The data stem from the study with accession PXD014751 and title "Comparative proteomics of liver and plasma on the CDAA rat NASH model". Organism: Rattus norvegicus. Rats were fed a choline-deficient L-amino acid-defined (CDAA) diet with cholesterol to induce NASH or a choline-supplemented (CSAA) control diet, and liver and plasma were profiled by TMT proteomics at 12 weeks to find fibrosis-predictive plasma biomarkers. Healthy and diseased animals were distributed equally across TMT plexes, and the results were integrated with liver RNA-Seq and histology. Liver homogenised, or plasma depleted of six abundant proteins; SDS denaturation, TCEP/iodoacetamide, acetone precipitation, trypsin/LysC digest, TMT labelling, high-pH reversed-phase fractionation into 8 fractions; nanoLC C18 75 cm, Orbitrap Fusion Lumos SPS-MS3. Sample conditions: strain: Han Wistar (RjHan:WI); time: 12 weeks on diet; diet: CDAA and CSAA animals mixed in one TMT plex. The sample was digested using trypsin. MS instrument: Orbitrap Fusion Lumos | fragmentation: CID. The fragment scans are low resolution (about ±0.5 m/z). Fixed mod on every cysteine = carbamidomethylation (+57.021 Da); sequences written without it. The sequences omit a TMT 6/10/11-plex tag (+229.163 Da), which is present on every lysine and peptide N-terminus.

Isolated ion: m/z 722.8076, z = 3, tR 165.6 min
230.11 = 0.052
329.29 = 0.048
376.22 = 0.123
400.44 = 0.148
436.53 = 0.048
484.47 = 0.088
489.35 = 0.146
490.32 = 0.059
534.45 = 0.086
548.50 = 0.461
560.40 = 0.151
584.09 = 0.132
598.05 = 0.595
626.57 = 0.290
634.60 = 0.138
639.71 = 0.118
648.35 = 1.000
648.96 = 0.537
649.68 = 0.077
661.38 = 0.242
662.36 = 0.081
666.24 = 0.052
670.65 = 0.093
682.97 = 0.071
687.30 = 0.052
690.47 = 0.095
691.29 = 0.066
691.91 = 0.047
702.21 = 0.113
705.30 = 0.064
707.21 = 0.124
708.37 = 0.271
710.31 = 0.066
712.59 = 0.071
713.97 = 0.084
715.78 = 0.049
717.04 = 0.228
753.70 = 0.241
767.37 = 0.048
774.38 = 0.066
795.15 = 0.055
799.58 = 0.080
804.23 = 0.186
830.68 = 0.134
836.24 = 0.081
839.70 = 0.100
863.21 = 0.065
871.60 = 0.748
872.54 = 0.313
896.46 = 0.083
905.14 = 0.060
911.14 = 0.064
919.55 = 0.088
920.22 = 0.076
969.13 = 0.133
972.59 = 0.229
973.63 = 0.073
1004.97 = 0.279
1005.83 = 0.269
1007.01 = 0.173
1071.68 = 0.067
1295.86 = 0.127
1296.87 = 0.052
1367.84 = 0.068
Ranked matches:
1) VIKPAQVTPLTALK (confidence 50%)
2) VLKPAQVTPLTALK (confidence 50%)
Leucine and isoleucine cannot be told apart here.
Measured neutral mass: 2165.401 Da
Matched peaks under the best match:
mz,ion
376.22,y1
489.35,y2
560.40,y3
661.38,y4
871.60,y6
436.53,y6²⁺
972.59,y7
1071.68,y8
1367.84,y11
863.21,y12²⁺
919.55,y13²⁺
329.29,b1
799.58,b3
400.44,b3²⁺
484.47,b5²⁺
548.50,b6²⁺
598.05,b7²⁺
1295.86,b8
648.35,b8²⁺
753.70,b10²⁺
804.23,b11²⁺
839.70,b12²⁺
795.15,b11-H2O²⁺
830.68,b12-H2O²⁺
896.46,b13²⁺ or b4
717.04,precursor-H2O³⁺
490.32,y2 iso1
662.36,y4 iso1
872.54,y6 iso1
973.63,y7 iso1
1296.87,b8 iso1